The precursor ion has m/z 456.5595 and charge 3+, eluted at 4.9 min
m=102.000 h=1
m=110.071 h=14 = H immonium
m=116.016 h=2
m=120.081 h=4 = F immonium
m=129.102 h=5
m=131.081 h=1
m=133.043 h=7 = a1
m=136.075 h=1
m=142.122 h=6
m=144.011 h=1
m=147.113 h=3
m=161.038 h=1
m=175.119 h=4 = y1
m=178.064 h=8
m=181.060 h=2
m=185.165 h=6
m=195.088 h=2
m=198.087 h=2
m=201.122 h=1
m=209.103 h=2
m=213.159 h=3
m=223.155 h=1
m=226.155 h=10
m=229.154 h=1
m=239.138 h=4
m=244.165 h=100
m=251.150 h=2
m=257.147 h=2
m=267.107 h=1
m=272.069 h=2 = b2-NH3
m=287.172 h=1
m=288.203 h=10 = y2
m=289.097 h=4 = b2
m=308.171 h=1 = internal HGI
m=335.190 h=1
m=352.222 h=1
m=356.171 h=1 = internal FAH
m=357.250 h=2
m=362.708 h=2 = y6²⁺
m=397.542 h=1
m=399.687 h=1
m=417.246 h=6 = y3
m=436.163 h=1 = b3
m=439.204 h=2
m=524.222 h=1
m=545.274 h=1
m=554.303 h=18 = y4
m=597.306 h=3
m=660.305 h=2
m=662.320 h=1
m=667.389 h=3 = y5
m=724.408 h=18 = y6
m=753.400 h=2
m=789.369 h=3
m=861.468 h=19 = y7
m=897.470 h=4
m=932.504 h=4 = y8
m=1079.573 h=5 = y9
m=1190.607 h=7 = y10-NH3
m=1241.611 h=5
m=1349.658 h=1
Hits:
- C[Carbamidomethyl]QFAHGIHELR	99%
Formula: C59H90N20O16S | Error: +0.2 ppm | Explained intensity: 39% | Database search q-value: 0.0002 | Observed mass: 1366.657 Da

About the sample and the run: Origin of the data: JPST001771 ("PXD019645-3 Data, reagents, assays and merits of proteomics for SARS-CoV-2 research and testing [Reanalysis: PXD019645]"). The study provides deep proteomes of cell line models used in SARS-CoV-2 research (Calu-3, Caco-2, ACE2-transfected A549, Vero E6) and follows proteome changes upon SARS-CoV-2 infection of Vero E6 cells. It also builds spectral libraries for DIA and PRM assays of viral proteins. Cell lysates digested, peptides fractionated into many fractions (possibly stable isotope labelled), analysed by LC-MS/MS on an Orbitrap Fusion Lumos; reanalysed with MaxQuant. The sample: material: cells. Protease used: trypsin. The measurements were made on Orbitrap Fusion Lumos.